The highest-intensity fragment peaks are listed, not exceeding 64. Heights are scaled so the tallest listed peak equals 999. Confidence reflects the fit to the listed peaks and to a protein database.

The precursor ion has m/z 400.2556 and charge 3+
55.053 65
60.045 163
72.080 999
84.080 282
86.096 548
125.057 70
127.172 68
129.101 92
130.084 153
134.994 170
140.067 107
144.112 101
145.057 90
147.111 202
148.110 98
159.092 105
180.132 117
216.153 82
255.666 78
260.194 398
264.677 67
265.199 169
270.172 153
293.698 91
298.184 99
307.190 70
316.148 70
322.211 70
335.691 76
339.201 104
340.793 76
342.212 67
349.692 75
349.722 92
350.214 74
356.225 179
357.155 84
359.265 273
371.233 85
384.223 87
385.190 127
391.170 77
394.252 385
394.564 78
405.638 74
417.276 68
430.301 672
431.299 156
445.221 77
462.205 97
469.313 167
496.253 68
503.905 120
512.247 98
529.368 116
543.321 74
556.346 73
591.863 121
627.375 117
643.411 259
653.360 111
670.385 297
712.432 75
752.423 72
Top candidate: (carb)-IAKLSGGVAVIK [doubtful] or (carb)-LAKLSGGVAVLK [doubtful] or IAK(carb)LSGGVAVIK [doubtful]
Precursor neutral mass: 1197.745 Da
Assigned peaks for the first candidate:
55.053 65 unassigned
60.045 163 imm. S
72.080 999 imm. V
84.080 282 imm. K-17
86.096 548 imm. L/I
125.057 70 unassigned
127.172 68 unassigned
129.101 92 a1
130.084 153 unassigned
134.994 170 unassigned
140.067 107 unassigned
144.112 101 unassigned
145.057 90 unassigned
147.111 202 y1
148.110 98 unassigned
159.092 105 unassigned
180.132 117 unassigned
216.153 82 unassigned
255.666 78 unassigned
260.194 398 y2
264.677 67 unassigned
265.199 169 unassigned
270.172 153 unassigned
293.698 91 y6^2+
298.184 99 b6-18^2+
307.190 70 b6^2+
316.148 70 unassigned
322.211 70 y7^2+
335.691 76 unassigned
339.201 104 b3-17
340.793 76 unassigned
342.212 67 unassigned
349.692 75 unassigned
349.722 92 unassigned
350.214 74 unassigned
356.225 179 b3
357.155 84 unassigned
359.265 273 y3
371.233 85 unassigned
384.223 87 unassigned
385.190 127 unassigned
391.170 77 unassigned
394.252 385 prec-18^3+
394.564 78 unassigned
405.638 74 unassigned
417.276 68 unassigned
430.301 672 y4
431.299 156 unassigned
445.221 77 unassigned
462.205 97 unassigned
469.313 167 b4
496.253 68 unassigned
503.905 120 unassigned
512.247 98 unassigned
529.368 116 y5
543.321 74 unassigned
556.346 73 b5
591.863 121 unassigned
627.375 117 unassigned
643.411 259 y7
653.360 111 b7-17
670.385 297 b7
712.432 75 y8-18
752.423 72 b8-17

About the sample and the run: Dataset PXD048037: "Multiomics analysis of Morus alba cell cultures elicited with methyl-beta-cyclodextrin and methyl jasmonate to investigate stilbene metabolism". The specimen is from Morus alba. Sample details: material: suspension culture cells; extract: total protein, phenol extraction, tryptic digest. enzyme=trypsin. Instrument and fragmentation method: 6550 iFunnel Q-TOF LC/MS, CID.